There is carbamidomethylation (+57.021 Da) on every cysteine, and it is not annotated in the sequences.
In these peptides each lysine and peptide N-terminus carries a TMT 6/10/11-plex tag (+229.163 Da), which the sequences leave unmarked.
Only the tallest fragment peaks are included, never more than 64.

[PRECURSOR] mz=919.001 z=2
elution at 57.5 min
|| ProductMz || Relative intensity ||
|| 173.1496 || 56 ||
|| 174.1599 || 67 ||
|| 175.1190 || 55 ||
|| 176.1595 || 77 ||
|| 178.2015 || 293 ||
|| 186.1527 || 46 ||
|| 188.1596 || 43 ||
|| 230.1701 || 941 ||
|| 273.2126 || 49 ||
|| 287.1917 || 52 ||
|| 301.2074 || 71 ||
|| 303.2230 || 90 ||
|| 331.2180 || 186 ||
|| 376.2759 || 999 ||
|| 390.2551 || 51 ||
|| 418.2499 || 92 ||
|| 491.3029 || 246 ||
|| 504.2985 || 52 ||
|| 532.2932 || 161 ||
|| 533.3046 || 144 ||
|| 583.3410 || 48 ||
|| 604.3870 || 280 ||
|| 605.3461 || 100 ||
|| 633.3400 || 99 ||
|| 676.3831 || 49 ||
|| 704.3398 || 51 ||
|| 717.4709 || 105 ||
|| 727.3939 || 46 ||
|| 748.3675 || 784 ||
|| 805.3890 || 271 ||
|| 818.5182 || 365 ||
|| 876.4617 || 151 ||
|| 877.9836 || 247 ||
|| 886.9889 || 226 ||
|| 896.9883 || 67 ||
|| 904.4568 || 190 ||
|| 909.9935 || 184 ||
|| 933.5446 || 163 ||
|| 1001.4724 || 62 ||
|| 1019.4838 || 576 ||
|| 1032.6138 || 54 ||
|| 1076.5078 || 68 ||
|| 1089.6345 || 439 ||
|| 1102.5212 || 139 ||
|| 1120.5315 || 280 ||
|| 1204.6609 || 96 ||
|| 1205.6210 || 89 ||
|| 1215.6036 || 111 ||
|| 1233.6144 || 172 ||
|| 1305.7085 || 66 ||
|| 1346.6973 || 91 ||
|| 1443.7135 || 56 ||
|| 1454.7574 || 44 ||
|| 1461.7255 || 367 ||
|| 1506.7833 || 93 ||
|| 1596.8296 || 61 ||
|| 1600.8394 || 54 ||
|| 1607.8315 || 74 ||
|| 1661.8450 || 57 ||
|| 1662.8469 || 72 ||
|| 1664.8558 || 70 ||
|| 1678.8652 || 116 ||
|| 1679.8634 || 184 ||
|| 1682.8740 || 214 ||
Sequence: TSNTN[+0.9840]GVDTILDK
Probability correct: 0.99
Could also be: nothing close
Elemental formula: C72[13C]8H135N17[15N]2O29; Calculated monoisotopic mass: 1835.9882 Da; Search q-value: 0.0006; Protein match: Long-chain fatty acid transport protein 2 (Slc27a2, O35488); Residues: 185-197; Taxon: Mus musculus; Neutral mass: 1835.987 Da; Order taken from the database: none
Assigned peaks: [(230.1701, "intact tag"), (303.2230, "a1"), (331.2180, "b1"), (376.2759, "y1"), (390.2551, "a2"), (418.2499, "b2"), (491.3029, "y2"), (504.2985, "a3"), (532.2932, "b3"), (604.3870, "y3"), (605.3461, "a4"), (633.3400, "b4"), (717.4709, "y4"), (748.3675, "b5"), (805.3890, "b6"), (818.5182, "y5"), (876.4617, "a7"), (904.4568, "b7"), (909.9935, "p-H2O++"), (933.5446, "y6"), (1001.4724, "b8-H2O"), (1019.4838, "b8"), (1032.6138, "y7"), (1089.6345, "y8"), (1102.5212, "b9-H2O"), (1120.5315, "b9"), (1204.6609, "y9"), (1205.6210, "a10"), (1215.6036, "b10-H2O"), (1233.6144, "b10"), (1305.7085, "y10"), (1346.6973, "b11"), (1443.7135, "b12-H2O"), (1461.7255, "b12"), (1506.7833, "y12")]

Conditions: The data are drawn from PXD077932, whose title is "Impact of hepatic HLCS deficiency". Organism(s): Mus musculus. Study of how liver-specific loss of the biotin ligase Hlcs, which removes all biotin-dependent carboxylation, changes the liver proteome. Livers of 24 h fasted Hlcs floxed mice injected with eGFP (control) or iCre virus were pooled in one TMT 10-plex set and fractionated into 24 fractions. The sample: run type: fraction series; material: liver; genotype: Hlcs floxed; time: 24 h fasted; tmt mix: eGFP-injected control and iCre-injected Hlcs liver knockout; fraction: 16. The protease used was trypsin. Fragmentation was carried out by HCD, with Orbitrap Fusion Lumos as the instrument.